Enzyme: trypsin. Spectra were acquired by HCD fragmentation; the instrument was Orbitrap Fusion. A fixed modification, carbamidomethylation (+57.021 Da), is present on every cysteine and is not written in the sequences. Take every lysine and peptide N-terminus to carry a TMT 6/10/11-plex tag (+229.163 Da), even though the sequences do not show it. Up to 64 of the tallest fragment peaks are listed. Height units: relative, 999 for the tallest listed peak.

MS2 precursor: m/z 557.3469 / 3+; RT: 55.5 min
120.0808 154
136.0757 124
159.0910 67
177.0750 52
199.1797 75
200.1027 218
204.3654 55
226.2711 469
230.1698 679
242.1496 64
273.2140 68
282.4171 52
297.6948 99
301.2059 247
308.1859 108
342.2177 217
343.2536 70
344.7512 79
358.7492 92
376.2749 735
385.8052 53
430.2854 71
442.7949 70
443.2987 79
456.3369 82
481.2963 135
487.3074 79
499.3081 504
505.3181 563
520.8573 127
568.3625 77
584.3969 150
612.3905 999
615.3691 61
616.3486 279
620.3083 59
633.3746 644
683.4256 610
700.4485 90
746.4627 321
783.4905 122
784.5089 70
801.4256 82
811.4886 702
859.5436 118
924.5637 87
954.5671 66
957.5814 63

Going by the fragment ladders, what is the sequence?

The precursor is at m/z 557.3469, its charge is 3+, and its neutral mass is 1669.019 Da.

Here is the y series, read from the C-terminus and starting from water plus a proton (19.018):
y1 376.2749: +357.2571 = K(+229.16)
y2 505.3181: +129.0432 = E
y3 633.3746: +128.0565 = Q
y4 746.4627: +113.0881 = L/I
y5 859.5436: +113.0809 = L/I
Last y ion to MH+: 810.48 = a stretch of undetermined residues

Series: b; read from: N-terminus; start: a proton (1.007):
b1 301.2059: +300.1986 = A with the terminal +229.16
b3 499.3081: +198.1022 = a gap, perhaps P + T
b4 612.3905: +113.0824 = L/I
b5 683.4256: +71.0351 = A
b6 811.4886: +128.0630 = Q
b7 924.5637: +113.0751 = L/I

These singly charged ions give only part of the sequence: A<gap 198.1022>LAQLLQEK. Read L as L or I.

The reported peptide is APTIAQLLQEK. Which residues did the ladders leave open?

- PT: calculated 198.100, observed 198.1022
Its calculated mass is 1669.018 Da, and the precursor gives 1669.019.

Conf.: 99%
Marked peaks:
b4	612.3905
y1	376.2749
b6	811.4886
cleaved tag	230.1698
y3	633.3746
b5	683.4256
y2	505.3181
b3	499.3081
y4	746.4627
y3-NH3	616.3486
b1	301.2059
int AQ	200.1027
a4	584.3969
b3-H2O	481.2963
a6	783.4905
y5	859.5436
y3-H2O^2	308.1859
b7	924.5637
y2-H2O	487.3074
a1	273.2140
int QL	242.1496
y3-H2O	615.3691